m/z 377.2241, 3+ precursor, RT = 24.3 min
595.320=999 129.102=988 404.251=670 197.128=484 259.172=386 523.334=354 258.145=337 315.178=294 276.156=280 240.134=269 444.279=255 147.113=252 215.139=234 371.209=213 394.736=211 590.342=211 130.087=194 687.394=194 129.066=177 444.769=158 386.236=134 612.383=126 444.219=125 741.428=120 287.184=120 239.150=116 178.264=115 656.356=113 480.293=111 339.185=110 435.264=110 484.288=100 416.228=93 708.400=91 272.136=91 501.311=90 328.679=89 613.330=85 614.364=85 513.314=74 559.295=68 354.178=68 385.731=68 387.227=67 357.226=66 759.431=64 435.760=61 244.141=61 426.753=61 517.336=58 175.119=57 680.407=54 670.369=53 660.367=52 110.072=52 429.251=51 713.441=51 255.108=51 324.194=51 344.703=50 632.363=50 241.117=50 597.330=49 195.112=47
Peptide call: EIVRDIKEK (90%)
Modifications: none; Calculated monoisotopic mass: 1128.6503 Da; Explained intensity: 54%; Bonds covered: 6 of 8; Order not shown by the fragments: E1-V3
Fragment annotation:
147.113 → y1
276.156 → y2
404.251 → y3
517.336 → y4
259.172 → y4++
632.363 → y5
394.736 → y6++
613.330 → b5
129.102 → y1-H2O
130.087 → y1-NH3
258.145 → y2-H2O
386.236 → y3-H2O
387.227 → y3-NH3
385.731 → y6-H2O++
435.264 → y7-H2O++
435.760 → y7-NH3++
324.194 → b3-H2O
480.293 → b4-H2O
595.320 → b5-H2O
708.400 → b6-H2O
215.139 → a2
244.141 → internal-RD-CO
272.136 → internal-RD
484.288 → internal-IVRD
513.314 → internal-RDIK

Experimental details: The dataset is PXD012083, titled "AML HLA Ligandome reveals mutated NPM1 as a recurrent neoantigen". The sample was obtained from Homo sapiens. Conditions of this sample: clinical group: acute myeloid leukemia; extract: HLA-bound peptides (immunoprecipitation). Peptides analyzed as is, no protease digest. Tandem mass spectra were obtained by HCD.